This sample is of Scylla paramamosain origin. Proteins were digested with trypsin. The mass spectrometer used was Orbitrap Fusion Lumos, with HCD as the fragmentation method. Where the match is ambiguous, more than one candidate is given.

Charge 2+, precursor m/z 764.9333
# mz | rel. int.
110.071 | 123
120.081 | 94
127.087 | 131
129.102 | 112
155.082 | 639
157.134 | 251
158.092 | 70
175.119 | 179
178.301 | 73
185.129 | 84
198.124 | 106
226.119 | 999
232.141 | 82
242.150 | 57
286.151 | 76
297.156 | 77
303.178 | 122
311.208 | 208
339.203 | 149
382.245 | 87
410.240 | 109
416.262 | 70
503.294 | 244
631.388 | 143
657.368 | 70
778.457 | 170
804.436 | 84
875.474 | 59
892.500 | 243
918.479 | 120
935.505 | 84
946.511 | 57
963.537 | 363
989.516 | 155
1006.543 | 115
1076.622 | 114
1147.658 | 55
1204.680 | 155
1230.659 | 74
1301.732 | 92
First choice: unknown